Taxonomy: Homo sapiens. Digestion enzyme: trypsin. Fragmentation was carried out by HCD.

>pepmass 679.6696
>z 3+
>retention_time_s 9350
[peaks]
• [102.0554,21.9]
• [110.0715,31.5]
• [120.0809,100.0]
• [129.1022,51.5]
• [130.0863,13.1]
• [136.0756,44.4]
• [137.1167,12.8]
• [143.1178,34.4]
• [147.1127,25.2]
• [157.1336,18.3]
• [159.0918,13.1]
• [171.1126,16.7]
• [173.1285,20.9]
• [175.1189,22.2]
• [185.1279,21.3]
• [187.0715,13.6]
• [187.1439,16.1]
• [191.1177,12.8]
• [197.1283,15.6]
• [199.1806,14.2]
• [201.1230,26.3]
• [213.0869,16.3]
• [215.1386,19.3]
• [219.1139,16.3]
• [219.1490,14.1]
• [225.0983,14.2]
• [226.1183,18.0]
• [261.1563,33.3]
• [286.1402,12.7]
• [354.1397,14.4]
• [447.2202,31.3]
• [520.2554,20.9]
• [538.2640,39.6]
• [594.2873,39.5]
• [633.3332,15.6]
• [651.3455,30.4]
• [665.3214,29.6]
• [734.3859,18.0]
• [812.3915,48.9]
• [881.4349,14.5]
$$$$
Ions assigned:
y1	147.11
y2	261.16
y4	447.22
y5	594.29
y6	665.32
y7	812.39
b3	354.14
b5	538.26
b6	651.35
b8	881.43
b10++	520.26
y1-H2O	129.10
y1-NH3	130.09
b6-H2O	633.33
b7-H2O	734.39
a2	225.10
internal LA-CO	157.13
internal LA	185.13
internal GE	187.07
internal TL-CO	187.14
internal FA-CO	191.12
internal TL-H2O	197.13
internal TL	215.14
internal FA	219.11
imm(E)	102.06
imm(H)	110.07
imm(F)	120.08
Peptide: N(+0.98)HTLALTETGSVFAFGENK (confidence 99%)
Modified residues: deamidation on N1; Elemental formula: C90H137N23O31; Theoretical neutral mass: 2035.9851 Da; Precursor mass error: +0.9 ppm; Backbone bonds with an ion: 11 of 18; Protein: Protein RCC2 (RCC2, Q9P258); Residues: 212-230; Measured neutral mass: 2035.987 Da